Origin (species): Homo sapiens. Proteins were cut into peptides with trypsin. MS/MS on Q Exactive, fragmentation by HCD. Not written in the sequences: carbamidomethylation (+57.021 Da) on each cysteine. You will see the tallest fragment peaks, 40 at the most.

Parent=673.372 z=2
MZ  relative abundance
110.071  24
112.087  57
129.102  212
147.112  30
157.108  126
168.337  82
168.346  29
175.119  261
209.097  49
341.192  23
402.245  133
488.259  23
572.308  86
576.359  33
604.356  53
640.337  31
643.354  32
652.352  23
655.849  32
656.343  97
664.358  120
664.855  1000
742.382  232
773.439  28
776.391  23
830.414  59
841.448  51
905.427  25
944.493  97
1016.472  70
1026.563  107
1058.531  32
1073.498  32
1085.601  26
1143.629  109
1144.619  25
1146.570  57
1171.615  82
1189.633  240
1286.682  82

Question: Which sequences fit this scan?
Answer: RYGKVPNENIR (confidence 0.99)

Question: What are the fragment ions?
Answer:
p-NH3++ 664.86
y1 175.12
y10 1189.63
y6 742.38
y3 402.25
y1-H2O 157.11
p-H2O++ 664.36
a10 1143.63
y9 1026.56
b8 944.49
b10 1171.62
R-NH3 immonium 112.09
b5 604.36
y7 841.45
a5 576.36
b9 1058.53
b4-NH3 488.26

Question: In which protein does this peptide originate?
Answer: Histone-lysine N-methyltransferase SMYD1 (SMYD1, Q8NB12), residues 95 to 105.

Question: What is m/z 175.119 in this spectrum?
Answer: The ion observed at m/z 175.119 is y1. It represents the last residue (R), charge 1+.